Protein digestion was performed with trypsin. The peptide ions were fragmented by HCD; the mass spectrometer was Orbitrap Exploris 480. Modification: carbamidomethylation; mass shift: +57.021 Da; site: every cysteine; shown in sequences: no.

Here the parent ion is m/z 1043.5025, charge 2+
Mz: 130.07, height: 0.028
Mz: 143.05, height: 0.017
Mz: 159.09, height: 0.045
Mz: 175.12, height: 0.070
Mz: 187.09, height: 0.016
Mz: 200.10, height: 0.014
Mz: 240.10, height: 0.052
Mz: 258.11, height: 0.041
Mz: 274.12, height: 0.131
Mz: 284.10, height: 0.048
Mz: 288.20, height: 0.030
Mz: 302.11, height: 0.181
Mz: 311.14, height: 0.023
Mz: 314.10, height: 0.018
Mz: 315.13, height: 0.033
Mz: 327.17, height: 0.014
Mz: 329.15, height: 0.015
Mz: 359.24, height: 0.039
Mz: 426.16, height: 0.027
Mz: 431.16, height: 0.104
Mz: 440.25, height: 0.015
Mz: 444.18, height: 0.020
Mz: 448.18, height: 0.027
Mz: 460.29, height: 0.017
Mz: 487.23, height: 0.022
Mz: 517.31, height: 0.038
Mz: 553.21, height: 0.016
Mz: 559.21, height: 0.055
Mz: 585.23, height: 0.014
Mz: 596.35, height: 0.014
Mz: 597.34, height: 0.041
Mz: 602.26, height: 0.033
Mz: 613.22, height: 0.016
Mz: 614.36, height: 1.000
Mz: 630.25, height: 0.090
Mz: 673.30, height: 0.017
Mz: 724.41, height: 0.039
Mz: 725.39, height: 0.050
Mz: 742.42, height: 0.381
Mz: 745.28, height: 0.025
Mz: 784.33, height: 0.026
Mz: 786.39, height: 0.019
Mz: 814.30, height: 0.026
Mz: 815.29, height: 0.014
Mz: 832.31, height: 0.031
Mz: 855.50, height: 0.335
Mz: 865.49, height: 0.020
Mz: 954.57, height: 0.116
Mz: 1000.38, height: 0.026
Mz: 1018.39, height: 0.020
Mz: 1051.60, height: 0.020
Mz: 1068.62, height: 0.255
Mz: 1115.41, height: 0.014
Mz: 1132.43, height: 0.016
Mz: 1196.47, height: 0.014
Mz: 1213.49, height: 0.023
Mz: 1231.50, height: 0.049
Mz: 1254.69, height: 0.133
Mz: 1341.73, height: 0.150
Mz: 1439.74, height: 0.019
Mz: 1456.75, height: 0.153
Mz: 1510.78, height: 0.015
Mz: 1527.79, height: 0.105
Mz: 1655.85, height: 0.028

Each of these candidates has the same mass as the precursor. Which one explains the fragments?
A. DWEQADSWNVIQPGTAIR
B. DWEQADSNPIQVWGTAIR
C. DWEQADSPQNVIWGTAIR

It is A, DWEQADSWNVIQPGTAIR.

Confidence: 0.99
Fragment ions: imm(W) = 159.09 | y1 = 175.12 | int. QA = 200.10 | int. EQ-18 = 240.10 | int. EQ = 258.11 | a2 = 274.12 | b2-18 = 284.10 | y2 = 288.20 | b2 = 302.11 | int. EQA-18 = 311.14 | int. QAD = 315.13 | int. PGTA = 327.17 | int. EQA = 329.15 | y3 = 359.24 | b3 = 431.16 | int. PGTAI = 440.25 | int. EQAD = 444.18 | y4 = 460.29 | int. SWNV = 487.23 | y5 = 517.31 | b4 = 559.21 | y6-18 = 596.35 | y6-17 = 597.34 | a5 = 602.26 | b5-17 = 613.22 | y6 = 614.36 | b5 = 630.25 | y7-18 = 724.41 | y7-17 = 725.39 | y7 = 742.42 | b6 = 745.28 | b7-18 = 814.30 | b7-17 = 815.29 | b7 = 832.31 | y8 = 855.50 | y9 = 954.57 | b8-18 = 1000.38 | b8 = 1018.39 | y10-17 = 1051.60 | y10 = 1068.62 | b9-17 = 1115.41 | b9 = 1132.43 | b10-18 = 1213.49 | b10 = 1231.50 | y11 = 1254.69 | y12 = 1341.73 | y13 = 1456.75 | y14-17 = 1510.78 | y14 = 1527.79 | y15 = 1655.85